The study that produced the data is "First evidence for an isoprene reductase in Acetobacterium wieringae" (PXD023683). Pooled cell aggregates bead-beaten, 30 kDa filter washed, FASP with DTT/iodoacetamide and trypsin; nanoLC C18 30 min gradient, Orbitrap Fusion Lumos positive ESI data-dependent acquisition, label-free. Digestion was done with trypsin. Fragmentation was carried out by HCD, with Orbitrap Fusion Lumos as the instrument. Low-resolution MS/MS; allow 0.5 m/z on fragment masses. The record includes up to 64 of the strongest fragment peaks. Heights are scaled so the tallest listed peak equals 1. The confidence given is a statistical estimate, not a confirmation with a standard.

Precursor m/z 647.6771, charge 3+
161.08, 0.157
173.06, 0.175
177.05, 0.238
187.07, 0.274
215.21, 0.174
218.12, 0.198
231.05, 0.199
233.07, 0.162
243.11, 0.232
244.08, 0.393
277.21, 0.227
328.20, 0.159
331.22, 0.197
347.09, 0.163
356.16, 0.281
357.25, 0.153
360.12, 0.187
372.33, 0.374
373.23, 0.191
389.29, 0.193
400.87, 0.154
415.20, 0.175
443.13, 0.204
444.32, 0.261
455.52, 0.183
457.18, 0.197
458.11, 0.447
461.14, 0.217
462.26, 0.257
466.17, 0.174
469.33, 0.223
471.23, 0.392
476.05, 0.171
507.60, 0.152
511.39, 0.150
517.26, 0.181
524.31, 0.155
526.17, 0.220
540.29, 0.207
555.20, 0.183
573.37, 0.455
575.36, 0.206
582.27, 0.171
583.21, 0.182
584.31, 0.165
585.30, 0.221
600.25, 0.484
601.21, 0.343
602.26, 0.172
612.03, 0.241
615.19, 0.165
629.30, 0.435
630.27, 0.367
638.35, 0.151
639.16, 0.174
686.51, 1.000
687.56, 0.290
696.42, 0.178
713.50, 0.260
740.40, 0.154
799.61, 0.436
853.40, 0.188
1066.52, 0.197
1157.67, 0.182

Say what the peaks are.
m/z 218.12: y2
m/z 331.22: y3
m/z 444.32: y4
m/z 573.37: y5
m/z 686.51: y6
m/z 799.61: y7
m/z 1157.67: y10
m/z 615.19: y11^2
m/z 244.08: b2
m/z 372.33: b3
m/z 471.23: b4
m/z 600.25: b5
m/z 713.50: b6
m/z 582.27: b5-H2O
m/z 583.21: b5-NH3
m/z 740.40: b13-H2O^2
m/z 853.40: b15-H2O^2
m/z 687.56: y6 13C

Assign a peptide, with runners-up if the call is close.
1. DQQVELADDQILEIIAK, 99%

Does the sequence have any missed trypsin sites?
No, none.

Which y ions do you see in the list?
y2, y3, y4, y5, y6, y7, y10 and y11.

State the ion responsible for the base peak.
The peak at m/z 686.51 is y6: the last 6 residues (LEIIAK), charge 1+.